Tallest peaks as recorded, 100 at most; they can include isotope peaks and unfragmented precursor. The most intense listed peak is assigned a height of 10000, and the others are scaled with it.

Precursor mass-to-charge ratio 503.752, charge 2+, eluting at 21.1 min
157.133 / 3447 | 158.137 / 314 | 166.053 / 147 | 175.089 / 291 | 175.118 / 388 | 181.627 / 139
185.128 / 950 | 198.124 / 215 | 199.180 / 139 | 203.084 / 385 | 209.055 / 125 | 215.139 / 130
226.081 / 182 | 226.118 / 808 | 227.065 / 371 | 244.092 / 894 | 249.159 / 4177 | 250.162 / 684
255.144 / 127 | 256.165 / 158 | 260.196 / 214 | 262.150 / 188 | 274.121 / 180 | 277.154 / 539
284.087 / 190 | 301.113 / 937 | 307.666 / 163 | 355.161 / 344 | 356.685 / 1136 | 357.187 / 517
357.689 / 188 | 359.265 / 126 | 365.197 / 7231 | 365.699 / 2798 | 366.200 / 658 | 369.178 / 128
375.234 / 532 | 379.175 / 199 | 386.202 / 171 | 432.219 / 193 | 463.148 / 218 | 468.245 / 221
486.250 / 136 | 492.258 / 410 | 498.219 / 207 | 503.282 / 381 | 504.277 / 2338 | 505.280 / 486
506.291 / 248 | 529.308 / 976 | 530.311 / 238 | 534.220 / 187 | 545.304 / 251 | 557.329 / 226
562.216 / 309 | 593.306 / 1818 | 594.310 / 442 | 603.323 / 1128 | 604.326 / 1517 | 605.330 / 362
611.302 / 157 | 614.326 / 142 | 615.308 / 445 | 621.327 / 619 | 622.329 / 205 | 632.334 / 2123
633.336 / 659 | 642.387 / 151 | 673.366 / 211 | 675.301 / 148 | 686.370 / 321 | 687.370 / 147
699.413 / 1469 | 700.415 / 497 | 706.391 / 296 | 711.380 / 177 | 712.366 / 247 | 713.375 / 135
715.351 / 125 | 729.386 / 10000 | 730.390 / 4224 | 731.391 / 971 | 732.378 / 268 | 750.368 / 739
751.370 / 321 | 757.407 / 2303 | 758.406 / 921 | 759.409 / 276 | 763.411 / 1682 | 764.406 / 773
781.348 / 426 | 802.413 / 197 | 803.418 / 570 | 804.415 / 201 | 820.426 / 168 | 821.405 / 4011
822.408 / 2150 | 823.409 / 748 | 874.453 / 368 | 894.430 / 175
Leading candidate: DQGITLM[Oxidation]GR
Chance of being right: 90%
Theoretical neutral mass: 1005.4913 Da
Share of listed intensity explained: 14%
From protein: Sec sixty-one protein homolog (SSH1, P38353)
Residues: 402-410
Organism: Saccharomyces cerevisiae
Explained peaks:
175.12,y1
226.08,b2-H2O
227.07,b2-NH3
244.09,b2
284.09,b3-NH3
301.11,b3
379.18,y3
492.26,y4
498.22,b5-NH3
529.31,y5-CH4SO
530.31,y5-CH4SO iso1
593.31,y5
594.31,y5 iso1
611.30,b6-NH3
642.39,y6-CH4SO
699.41,y7-CH4SO
700.42,y7-CH4SO iso1
706.39,y6
763.41,y7

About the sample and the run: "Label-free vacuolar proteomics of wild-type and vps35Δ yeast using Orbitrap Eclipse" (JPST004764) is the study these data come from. The sample under study is from Saccharomyces cerevisiae. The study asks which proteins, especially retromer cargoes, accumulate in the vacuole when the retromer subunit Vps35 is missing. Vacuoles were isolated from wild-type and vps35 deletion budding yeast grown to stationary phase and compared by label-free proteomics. Sample details: strain: BY4741; material: isolated vacuoles; genotype: vps35 deletion; time: stationary phase. Protease for the digest: trypsin. How were the spectra acquired? On Orbitrap Eclipse, using HCD.